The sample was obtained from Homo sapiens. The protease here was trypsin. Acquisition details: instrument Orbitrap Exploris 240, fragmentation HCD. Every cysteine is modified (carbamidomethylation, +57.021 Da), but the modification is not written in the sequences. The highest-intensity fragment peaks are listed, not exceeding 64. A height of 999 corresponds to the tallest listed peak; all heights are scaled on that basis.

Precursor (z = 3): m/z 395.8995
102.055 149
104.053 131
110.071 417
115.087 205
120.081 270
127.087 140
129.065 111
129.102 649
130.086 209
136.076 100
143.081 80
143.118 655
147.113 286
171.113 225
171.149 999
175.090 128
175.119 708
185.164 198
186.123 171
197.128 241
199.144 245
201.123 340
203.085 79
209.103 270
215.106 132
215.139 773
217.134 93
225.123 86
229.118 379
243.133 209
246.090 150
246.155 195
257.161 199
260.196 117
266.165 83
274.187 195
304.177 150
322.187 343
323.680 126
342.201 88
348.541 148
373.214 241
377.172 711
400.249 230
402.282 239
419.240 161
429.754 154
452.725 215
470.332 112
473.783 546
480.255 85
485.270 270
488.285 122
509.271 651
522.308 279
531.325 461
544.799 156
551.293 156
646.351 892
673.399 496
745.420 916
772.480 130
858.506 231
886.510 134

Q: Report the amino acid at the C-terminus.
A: R (arginine).

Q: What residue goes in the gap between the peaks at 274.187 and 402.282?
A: A residue mass of 128.095, that of lysine (K), matches the observed gap of 128.095.

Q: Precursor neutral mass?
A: A neutral mass of 1184.677 Da follows from (m/z − 1.00728) × 3.

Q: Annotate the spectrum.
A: imm E at 102.055, a2 at 171.149, y1 at 175.119, b2 at 199.144, y2-NH3 at 257.161, y4++ at 266.165, y2 at 274.187, y5++ at 323.680, internal VEI at 342.201, y6++ at 373.214, y3 at 402.282, y7++ at 429.754, y8-H2O++ at 485.270, y4 at 531.325, y5 at 646.351, y6 at 745.420, y7 at 858.506

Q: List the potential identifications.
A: VVEIVDEKVR
Chance of being right: 99%

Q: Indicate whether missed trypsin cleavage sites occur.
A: 1 left uncut: after K8.

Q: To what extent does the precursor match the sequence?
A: Theoretical m/z = 395.8994, thus error = +0.2 ppm.

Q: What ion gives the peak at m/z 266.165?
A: Peak at m/z 266.165, assigned y4++: the last 4 residues (EKVR), charge 2+.